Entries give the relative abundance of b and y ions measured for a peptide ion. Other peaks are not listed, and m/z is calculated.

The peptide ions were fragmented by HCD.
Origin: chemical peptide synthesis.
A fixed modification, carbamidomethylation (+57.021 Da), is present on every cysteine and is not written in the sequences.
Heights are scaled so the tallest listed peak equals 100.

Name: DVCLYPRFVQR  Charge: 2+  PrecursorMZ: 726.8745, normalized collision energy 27
m/z 669.36 intensidad 100 "y10++" | m/z 175.12 intensidad 21 "y1" | m/z 375.13 intensidad 17 "b3" | m/z 1278.63 intensidad 14 "b10" | m/z 488.22 intensidad 9 "b4" | m/z 619.83 intensidad 6 "y9++" | m/z 401.74 intensidad 4 "y6++" | m/z 549.31 intensidad 4 "y4" | m/z 539.81 intensidad 3 "y8++" | m/z 802.47 intensidad 3 "y6" |
m/z 215.10 intensidad 2 "b2" | m/z 1150.57 intensidad 2 "b9" | m/z 303.18 intensidad 1 "y2" | m/z 483.27 intensidad 1 "y7++" | m/z 651.28 intensidad 1 "b5"

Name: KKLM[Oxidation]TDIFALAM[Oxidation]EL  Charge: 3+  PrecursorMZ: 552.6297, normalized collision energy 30
m/z 624.85 intensidad 100 "b11++" | m/z 532.79 intensidad 99 "b9++" | m/z 589.34 intensidad 96 "b10++" | m/z 132.10 intensidad 83 "y1" | m/z 698.37 intensidad 31 "b12++" | m/z 408.18 intensidad 28 "y3" | m/z 733.39 intensidad 24 "b6" | m/z 1064.58 intensidad 24 "b9" | m/z 367.20 intensidad 23 "b6++" | m/z 846.48 intensidad 17 "b7" |
m/z 497.28 intensidad 15 "b8++" | m/z 261.14 intensidad 14 "y2" | m/z 423.74 intensidad 14 "b7++" | m/z 129.10 intensidad 13 "b2++" | m/z 762.89 intensidad 13 "b13++" | m/z 1177.66 intensidad 11 "b10" | m/z 479.22 intensidad 10 "y4" | m/z 1248.70 intensidad 10 "b11" | m/z 517.32 intensidad 8 "b4" | m/z 592.30 intensidad 7 "y5" |
m/z 993.54 intensidad 7 "b8" | m/z 618.36 intensidad 6 "b5" | m/z 663.34 intensidad 6 "y6" | m/z 257.20 intensidad 3 "b2" | m/z 370.28 intensidad 3 "b3"

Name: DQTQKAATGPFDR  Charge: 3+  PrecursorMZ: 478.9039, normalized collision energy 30
m/z 591.29 intensidad 100 "y5" | m/z 534.27 intensidad 92 "y4" | m/z 267.64 intensidad 91 "y4++" | m/z 692.34 intensidad 70 "y6" | m/z 596.31 intensidad 66 "y11++" | m/z 244.09 intensidad 65 "b2" | m/z 437.21 intensidad 46 "y3" | m/z 834.41 intensidad 43 "y8" | m/z 175.12 intensidad 40 "y1" | m/z 481.76 intensidad 34 "y9++" |
m/z 763.37 intensidad 33 "y7" | m/z 296.15 intensidad 26 "y5++" | m/z 672.33 intensidad 21 "b6" | m/z 743.37 intensidad 16 "b7" | m/z 962.51 intensidad 16 "y9" | m/z 346.67 intensidad 11 "y6++" | m/z 290.15 intensidad 10 "y2" | m/z 345.14 intensidad 8 "b3" | m/z 545.79 intensidad 7 "y10++" | m/z 301.15 intensidad 6 "b5++"

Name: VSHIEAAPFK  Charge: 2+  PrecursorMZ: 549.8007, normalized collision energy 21
m/z 456.75 intensidad 100 "y8++" | m/z 500.27 intensidad 32 "y9++" | m/z 662.35 intensidad 19 "y6" | m/z 324.17 intensidad 18 "b3" | m/z 775.43 intensidad 16 "y7" | m/z 437.25 intensidad 12 "b4" | m/z 391.23 intensidad 11 "y3" | m/z 708.37 intensidad 10 "b7" | m/z 533.31 intensidad 6 "y5" | m/z 147.11 intensidad 5 "y1" |
m/z 566.29 intensidad 5 "b5" | m/z 462.27 intensidad 4 "y4" | m/z 637.33 intensidad 4 "b6" | m/z 912.49 intensidad 4 "y8" | m/z 952.49 intensidad 4 "b9" | m/z 187.11 intensidad 2 "b2" | m/z 403.21 intensidad 2 "b8++" | m/z 294.18 intensidad 1 "y2"

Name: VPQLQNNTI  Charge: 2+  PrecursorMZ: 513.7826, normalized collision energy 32
m/z 794.42 intensidad 100 "b7" | m/z 132.10 intensidad 91 "y1" | m/z 566.33 intensidad 72 "b5" | m/z 438.27 intensidad 67 "b4" | m/z 680.37 intensidad 63 "b6" | m/z 233.15 intensidad 51 "y2" | m/z 197.13 intensidad 40 "b2" | m/z 325.19 intensidad 32 "b3" | m/z 895.46 intensidad 13 "b8"

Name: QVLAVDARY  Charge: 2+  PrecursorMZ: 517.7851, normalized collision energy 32
m/z 807.44 intensidad 100 "y7" | m/z 409.22 intensidad 87 "y3" | m/z 694.35 intensidad 75 "y6" | m/z 524.25 intensidad 47 "y4" | m/z 623.31 intensidad 47 "y5" | m/z 228.13 intensidad 21 "b2" | m/z 427.25 intensidad 8 "b8++" | m/z 341.22 intensidad 6 "b3" | m/z 182.08 intensidad 5 "y1" | m/z 906.50 intensidad 5 "y8" |
m/z 338.18 intensidad 2 "y2" | m/z 412.26 intensidad 2 "b4" | m/z 312.16 intensidad 1 "y5++"

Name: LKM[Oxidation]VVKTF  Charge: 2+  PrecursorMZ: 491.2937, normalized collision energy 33
m/z 740.40 intensidad 100 "y6" | m/z 434.75 intensidad 82 "y7++" | m/z 242.19 intensidad 71 "b2" | m/z 395.23 intensidad 70 "y3" | m/z 267.13 intensidad 67 "y2" | m/z 166.09 intensidad 63 "y1" | m/z 494.30 intensidad 38 "y4" | m/z 587.36 intensidad 31 "b5" | m/z 593.37 intensidad 29 "y5" | m/z 408.75 intensidad 28 "b7++" |
m/z 389.22 intensidad 24 "b3" | m/z 488.29 intensidad 16 "b4" | m/z 715.45 intensidad 10 "b6" | m/z 868.50 intensidad 9 "y7" | m/z 358.23 intensidad 4 "b6++" | m/z 816.50 intensidad 4 "b7"

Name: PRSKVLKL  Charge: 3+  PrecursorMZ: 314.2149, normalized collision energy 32
m/z 469.29 intensidad 100 "b4" | m/z 260.20 intensidad 79 "y2" | m/z 254.16 intensidad 71 "b2" | m/z 568.36 intensidad 47 "b5" | m/z 132.10 intensidad 37 "y1" | m/z 235.15 intensidad 24 "b4++" | m/z 284.68 intensidad 24 "b5++" | m/z 681.44 intensidad 23 "b6" | m/z 341.19 intensidad 17 "b3" | m/z 373.28 intensidad 16 "y3" |
m/z 405.27 intensidad 7 "b7++" | m/z 472.35 intensidad 4 "y4" | m/z 127.58 intensidad 3 "b2++" | m/z 171.10 intensidad 3 "b3++" | m/z 236.68 intensidad 3 "y4++"

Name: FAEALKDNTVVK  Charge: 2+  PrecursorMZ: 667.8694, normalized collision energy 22
m/z 558.82 intensidad 100 "y10++" | m/z 803.46 intensidad 72 "y7" | m/z 246.18 intensidad 69 "y2" | m/z 532.28 intensidad 59 "b5" | m/z 147.11 intensidad 51 "y1" | m/z 675.37 intensidad 51 "y6" | m/z 1089.56 intensidad 31 "b10" | m/z 494.30 intensidad 28 "y9++" | m/z 987.58 intensidad 26 "y9" | m/z 219.11 intensidad 23 "b2" |
m/z 348.16 intensidad 23 "b3" | m/z 419.19 intensidad 23 "b4" | m/z 916.55 intensidad 23 "y8" | m/z 594.34 intensidad 21 "y11++" | m/z 775.40 intensidad 21 "b7" | m/z 560.34 intensidad 15 "y5"